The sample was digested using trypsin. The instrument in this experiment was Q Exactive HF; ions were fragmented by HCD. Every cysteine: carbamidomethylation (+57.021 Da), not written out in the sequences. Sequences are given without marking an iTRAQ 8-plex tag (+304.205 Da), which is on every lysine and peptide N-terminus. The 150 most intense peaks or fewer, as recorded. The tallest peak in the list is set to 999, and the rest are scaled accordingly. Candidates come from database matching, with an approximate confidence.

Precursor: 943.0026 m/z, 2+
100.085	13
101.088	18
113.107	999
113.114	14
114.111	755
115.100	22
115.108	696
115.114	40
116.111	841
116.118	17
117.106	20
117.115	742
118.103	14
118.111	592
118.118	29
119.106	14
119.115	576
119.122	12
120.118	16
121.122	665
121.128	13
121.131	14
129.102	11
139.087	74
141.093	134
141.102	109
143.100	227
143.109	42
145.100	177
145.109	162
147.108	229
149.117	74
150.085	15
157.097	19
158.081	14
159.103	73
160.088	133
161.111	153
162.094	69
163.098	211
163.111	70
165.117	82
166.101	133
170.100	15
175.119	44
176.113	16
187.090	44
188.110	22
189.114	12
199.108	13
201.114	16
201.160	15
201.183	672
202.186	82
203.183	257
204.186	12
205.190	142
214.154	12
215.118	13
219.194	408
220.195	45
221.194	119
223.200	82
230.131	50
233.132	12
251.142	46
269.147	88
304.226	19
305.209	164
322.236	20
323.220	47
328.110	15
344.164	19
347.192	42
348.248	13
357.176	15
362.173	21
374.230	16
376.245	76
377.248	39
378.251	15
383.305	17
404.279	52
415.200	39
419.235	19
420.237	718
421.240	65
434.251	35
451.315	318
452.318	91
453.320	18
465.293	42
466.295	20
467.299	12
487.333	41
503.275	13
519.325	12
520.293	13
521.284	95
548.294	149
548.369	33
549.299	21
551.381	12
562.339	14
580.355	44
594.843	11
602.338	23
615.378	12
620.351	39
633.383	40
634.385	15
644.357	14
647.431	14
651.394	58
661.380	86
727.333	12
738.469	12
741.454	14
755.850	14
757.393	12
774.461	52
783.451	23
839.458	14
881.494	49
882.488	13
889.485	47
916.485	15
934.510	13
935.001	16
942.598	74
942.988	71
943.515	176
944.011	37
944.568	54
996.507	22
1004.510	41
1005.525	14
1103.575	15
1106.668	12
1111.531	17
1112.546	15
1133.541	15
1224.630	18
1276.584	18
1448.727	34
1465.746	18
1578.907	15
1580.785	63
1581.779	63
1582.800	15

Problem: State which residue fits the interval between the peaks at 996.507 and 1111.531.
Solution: The spacing comes out at 115.024. That corresponds to aspartate (D), residue mass 115.027.

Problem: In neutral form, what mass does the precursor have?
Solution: (m/z − 1.00728) × 2 = 1883.991 Da.

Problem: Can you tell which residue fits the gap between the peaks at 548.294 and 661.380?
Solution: The gap comes to 113.086. The residue that fits is leucine or isoleucine (L/I), residue mass 113.084.

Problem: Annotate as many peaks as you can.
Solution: 113.11 -> reporter, 113.11 -> reporter, 114.11 -> reporter, 115.11 -> reporter, 115.11 -> reporter, 116.11 -> reporter, 116.12 -> reporter, 117.11 -> reporter, 117.12 -> reporter, 118.10 -> reporter, 118.11 -> reporter, 118.12 -> reporter, 119.11 -> reporter, 119.12 -> reporter, 119.12 -> reporter, 120.12 -> reporter, 121.12 -> reporter, 305.21 -> whole tag, 420.24 -> b1, 421.24 -> b1+i, 451.32 -> y1, 452.32 -> y1+i, 453.32 -> y1+2i, 520.29 -> a2, 548.29 -> b2, 549.30 -> b2+i, 562.34 -> y2-H2O, 580.36 -> y2, 633.38 -> a3, 634.39 -> a3+i, 644.36 -> b3-NH3, 651.39 -> y3, 661.38 -> b3, 774.46 -> b4, 889.49 -> b5, 996.51 -> y6, 1004.51 -> b6, 1111.53 -> y7, 1133.54 -> b7, 1224.63 -> y8, 1448.73 -> y10-NH3, 1465.75 -> y10

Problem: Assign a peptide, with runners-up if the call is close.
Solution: N(deam)QIIDDETAEK
Estimated confidence: very strong, 99%